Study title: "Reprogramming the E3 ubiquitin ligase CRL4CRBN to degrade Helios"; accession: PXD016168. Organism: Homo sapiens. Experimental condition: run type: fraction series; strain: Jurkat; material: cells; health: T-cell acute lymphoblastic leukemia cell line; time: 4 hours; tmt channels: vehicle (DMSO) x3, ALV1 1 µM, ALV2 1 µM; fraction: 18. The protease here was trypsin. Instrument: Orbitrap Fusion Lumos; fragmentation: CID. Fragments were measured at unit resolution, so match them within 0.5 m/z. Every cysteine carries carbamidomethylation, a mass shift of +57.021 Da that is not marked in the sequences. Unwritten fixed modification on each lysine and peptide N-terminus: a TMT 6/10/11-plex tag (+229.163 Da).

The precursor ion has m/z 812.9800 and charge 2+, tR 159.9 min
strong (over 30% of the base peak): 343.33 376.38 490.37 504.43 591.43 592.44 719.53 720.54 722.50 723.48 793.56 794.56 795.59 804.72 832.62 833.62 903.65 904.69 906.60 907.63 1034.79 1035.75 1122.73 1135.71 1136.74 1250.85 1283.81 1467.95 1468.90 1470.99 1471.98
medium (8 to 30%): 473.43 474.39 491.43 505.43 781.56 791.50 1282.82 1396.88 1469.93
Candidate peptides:
1. LFTQLAMSGAK (near certain)
Modifications: only the fixed ones
Molecular formula: C68[13C]8H127N15[15N]2O19S
Source protein: R3H domain-containing protein 2 (R3HDM2, Q9Y2K5)
Neutral mass: 1623.945 Da
Explained peaks: 343.33 b1; 376.38 y1; 473.43 b2-NH3; 490.37 b2; 491.43 b2 13C; 504.43 y3; 591.43 y4 or b3; 719.53 b4; 722.50 y5; 793.56 y6; 832.62 b5; 903.65 b6; 906.60 y7; 1034.79 y8 or b7; 1135.71 y9; 1282.82 y10